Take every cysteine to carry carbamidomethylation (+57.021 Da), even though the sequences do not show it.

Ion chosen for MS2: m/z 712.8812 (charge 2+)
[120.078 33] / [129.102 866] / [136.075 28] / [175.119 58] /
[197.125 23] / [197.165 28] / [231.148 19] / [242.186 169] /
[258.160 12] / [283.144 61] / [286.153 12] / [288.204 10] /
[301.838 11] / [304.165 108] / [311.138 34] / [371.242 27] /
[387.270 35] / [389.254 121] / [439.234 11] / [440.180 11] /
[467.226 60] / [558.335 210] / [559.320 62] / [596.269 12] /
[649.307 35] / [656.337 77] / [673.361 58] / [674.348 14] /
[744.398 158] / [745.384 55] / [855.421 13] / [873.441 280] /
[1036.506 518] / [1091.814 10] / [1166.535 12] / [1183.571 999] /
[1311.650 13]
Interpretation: IKFYQ[Deamidated]ADGNVLR (confidence 85%) / IKFYQADGN[Deamidated]VLR (confidence 10%)
The peaks do not settle the modification site.
Modifications: deamidation on Q5
Calculated monoisotopic mass: 1423.7460 Da
Precursor mass error: +1.3 ppm
Explained intensity: 68%
Cleavages seen: 10 of 11
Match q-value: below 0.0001
Protein match: Fruit body lectin homologue (tap1, Q50IV4)
Precursor neutral mass: 1423.748 Da
Residues whose order the peaks leave open: G8-N9
Assigned peaks, assuming the first: {"y1": 175.119, "y2": 288.204, "y3": 387.270, "y5": 558.335, "y6": 673.361, "y7": 744.398, "y8": 873.441, "y9": 1036.506, "y10": 1183.571, "y11 2+": 656.337, "b2": 242.186, "b3": 389.254, "y10-NH3": 1166.535, "b3-H2O": 371.242, "internal FY-CO": 283.144, "internal FY": 311.138, "internal KFY": 439.234, "internal FYQ[Deamidated]": 440.180, "immonium F": 120.078, "immonium Y": 136.075}

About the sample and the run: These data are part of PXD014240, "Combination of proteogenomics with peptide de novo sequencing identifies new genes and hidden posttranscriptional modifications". The sample material stems from Sordaria macrospora. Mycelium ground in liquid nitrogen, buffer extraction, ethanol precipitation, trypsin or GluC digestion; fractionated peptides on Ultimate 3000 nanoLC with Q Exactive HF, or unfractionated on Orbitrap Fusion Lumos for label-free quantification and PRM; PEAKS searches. Sample conditions: strain: R19027 (wild type); genotype: wild type; genome: PRJNA391581; material: mycelium; time: 7 days; medium: BMM liquid medium; method: trypsin digestion, pH 8. The digest was prepared with trypsin.